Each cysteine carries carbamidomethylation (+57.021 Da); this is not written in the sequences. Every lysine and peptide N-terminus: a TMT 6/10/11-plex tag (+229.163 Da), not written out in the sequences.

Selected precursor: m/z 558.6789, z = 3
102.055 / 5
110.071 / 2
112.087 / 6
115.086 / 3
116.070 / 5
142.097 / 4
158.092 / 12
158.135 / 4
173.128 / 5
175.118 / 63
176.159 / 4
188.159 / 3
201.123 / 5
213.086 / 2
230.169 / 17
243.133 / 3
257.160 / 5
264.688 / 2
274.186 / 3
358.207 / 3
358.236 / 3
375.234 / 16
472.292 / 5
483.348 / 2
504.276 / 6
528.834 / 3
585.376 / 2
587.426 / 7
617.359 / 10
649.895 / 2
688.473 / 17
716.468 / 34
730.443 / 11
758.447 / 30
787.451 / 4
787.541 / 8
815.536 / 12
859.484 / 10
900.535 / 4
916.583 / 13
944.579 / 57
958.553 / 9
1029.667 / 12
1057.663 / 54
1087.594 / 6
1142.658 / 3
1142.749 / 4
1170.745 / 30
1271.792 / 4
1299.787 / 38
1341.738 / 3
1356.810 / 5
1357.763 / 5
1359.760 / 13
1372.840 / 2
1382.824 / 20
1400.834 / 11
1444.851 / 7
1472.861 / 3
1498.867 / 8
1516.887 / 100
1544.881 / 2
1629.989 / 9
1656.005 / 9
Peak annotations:
immonium E 102.06
immonium R-NH3 112.09
y(1)-NH3 158.09
internal-TV-CO 173.13
y(1) 175.12
internal-TV 201.12
intact tag 230.17
internal-EI 243.13
y(2)-NH3 257.16
y(2) 274.19
y(3)-NH3 358.21
y(3) 375.23
y(4) 504.28
b(1) 587.43
y(5) 617.36
a(2) 688.47
b(2) 716.47
y(6) 730.44
a(3) 787.54
b(3) 815.54
y(7) 859.48
a(4) 916.58
b(4) 944.58
y(8) 958.55
a(5) 1029.67
b(5) 1057.66
y(9) 1087.59
a(6) 1142.75
b(6) 1170.75
a(7) 1271.79
b(7) 1299.79
a(8) 1372.84
b(8)-H2O 1382.82
b(8) 1400.83
Rank 1: KEVEIIETVR [confident]
Cleavages seen: 9 of 9; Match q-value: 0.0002; Organism: Nematostella vectensis; Measured neutral mass: 1673.015 Da; Stretches of unproven order: none

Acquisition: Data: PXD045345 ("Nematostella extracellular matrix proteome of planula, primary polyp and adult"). The biological material was derived from Nematostella vectensis. Recorded for this sample: material: decellularized mesoglea (extracellular matrix). For digestion, trypsin was used. Data acquired on Q Exactive.